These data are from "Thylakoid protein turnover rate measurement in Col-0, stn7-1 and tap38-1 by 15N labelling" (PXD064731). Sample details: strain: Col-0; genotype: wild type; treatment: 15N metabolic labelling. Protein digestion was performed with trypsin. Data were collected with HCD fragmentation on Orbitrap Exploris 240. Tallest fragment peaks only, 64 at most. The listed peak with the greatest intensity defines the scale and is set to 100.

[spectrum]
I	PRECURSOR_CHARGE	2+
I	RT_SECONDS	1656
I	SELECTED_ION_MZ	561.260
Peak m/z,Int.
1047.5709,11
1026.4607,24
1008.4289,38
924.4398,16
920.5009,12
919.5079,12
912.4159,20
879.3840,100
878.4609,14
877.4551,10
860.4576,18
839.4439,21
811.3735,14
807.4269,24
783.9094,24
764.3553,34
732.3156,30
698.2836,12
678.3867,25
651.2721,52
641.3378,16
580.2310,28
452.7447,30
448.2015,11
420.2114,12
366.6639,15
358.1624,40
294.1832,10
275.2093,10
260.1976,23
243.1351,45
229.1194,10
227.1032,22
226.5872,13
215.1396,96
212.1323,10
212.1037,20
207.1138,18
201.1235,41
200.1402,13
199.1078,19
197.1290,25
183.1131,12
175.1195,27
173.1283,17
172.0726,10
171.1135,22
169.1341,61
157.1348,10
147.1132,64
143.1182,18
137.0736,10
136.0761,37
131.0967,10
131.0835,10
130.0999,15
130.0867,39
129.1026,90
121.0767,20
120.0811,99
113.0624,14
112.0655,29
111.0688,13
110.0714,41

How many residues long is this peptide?
Length: 9 residues.

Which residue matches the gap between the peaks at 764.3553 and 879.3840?
With a residue mass of 115.0269, aspartate (D) matches the gap of 115.0287.

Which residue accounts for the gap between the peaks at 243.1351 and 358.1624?
Subtraction gives 115.0273, which matches the residue mass of aspartate (D) (115.0269).

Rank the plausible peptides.
LEDLAC[Carbamidomethyl]MNR
Est. probability: 0.99
Could also be: nothing close

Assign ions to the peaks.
{"y1": 175.1195, "a2": 215.1396, "b2": 243.1351, "b3": 358.1624, "y4": 580.2310, "y5": 651.2721, "y6": 764.3553, "y7": 879.3840, "y8": 1008.4289}

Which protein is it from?
Protein TIC 214 (TIC214, P56785), residues 1753 to 1761 (other genes whose proteins hold it: 1).